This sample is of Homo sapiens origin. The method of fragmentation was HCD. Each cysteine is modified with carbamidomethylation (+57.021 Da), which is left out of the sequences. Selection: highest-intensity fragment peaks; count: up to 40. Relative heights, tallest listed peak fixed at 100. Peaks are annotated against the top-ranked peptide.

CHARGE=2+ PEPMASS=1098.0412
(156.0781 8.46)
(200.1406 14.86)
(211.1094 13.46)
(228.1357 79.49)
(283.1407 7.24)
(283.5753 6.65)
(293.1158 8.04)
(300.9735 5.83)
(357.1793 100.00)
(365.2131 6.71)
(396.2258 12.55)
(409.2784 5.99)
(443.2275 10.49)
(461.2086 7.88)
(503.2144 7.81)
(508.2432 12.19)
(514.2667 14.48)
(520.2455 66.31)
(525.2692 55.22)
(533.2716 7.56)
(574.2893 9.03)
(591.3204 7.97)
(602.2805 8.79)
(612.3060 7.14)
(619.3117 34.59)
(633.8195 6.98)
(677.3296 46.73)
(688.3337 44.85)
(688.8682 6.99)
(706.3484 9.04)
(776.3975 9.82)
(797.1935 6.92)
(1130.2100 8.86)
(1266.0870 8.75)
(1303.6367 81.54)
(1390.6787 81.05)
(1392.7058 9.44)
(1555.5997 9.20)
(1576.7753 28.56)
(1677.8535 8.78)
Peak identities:
y1	156.0781
a2	200.1406
b2-17	211.1094
b2	228.1357
EY internal	293.1158
b3	357.1793
y4	443.2275
b4-17	503.2144
y5	514.2667
b4	520.2455
a5	591.3204
b5-17	602.2805
b5	619.3117
y6	677.3296
b6-18	688.3337
b6	706.3484
y7	776.3975
y12	1303.6367
y13	1390.6787
y15	1576.7753
Plausible peptides:
1. NLEYVSVSPTNNTVYASVTH, secure
Chemical formula: C96H147N25O34 | Share of listed intensity explained: 76% | Bond coverage: 12 of 19 | Measured neutral mass: 2194.068 Da | Order taken from the database: N1-L2, P9-T13, S17-T19